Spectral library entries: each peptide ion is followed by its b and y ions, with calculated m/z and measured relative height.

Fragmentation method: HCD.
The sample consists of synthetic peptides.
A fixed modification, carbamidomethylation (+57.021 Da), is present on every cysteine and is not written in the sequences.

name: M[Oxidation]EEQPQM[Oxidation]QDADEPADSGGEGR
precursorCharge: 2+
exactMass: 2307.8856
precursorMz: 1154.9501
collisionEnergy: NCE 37
m/e	RelativeIntensity	label
1775.714	2	y17
1550.602	2	y15
1403.567	7	y14
1275.508	12	y13
1160.481	25	y12
1089.444	12	y11
974.417	40	y10
906.333	1	b7
888.360	3	y17++
845.375	84	y9
839.834	1	y16++
759.298	1	b6
748.322	5	y8
677.285	14	y7
631.239	2	b5
562.258	100	y6
545.226	4	y11++
534.186	11	b4
475.226	17	y5
418.204	8	y4
406.128	45	b3
361.183	4	y3
277.085	41	b2
232.140	27	y2
175.119	7	y1
//

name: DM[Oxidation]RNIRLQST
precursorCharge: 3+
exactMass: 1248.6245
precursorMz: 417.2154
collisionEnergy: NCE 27
m/e	RelativeIntensity	label
604.341	3	y5
565.790	40	b9++
533.214	5	b4
522.274	100	b8++
494.288	11	y8++
458.245	19	b7++
448.240	1	y4
419.171	1	b3
401.703	24	b6++
323.652	1	b5++
267.110	2	b4++
263.070	1	b2
210.089	1	b3++
207.098	13	y2
120.066	40	y1
//

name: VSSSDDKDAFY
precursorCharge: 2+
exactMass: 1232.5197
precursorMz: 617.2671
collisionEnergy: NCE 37
m/e	RelativeIntensity	label
1134.459	8	y10
1052.453	2	b10
1047.427	8	y9
960.395	9	y8
905.385	20	b9
873.362	7	y7
834.348	17	b8
758.336	11	y6
643.309	13	y5
591.226	4	b6
515.214	11	y4
476.199	2	b5
400.187	2	y3
360.164	2	b7++
329.150	29	y2
187.108	59	b2
182.081	100	y1
//

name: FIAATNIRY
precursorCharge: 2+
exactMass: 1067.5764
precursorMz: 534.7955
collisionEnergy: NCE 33
m/e	RelativeIntensity	label
921.515	4	y8
808.431	100	y7
737.394	19	y6
666.357	12	y5
565.309	3	y4
451.266	1	y3
403.234	1	b4
338.182	1	y2
332.197	4	b3
261.160	14	b2
182.081	1	y1
//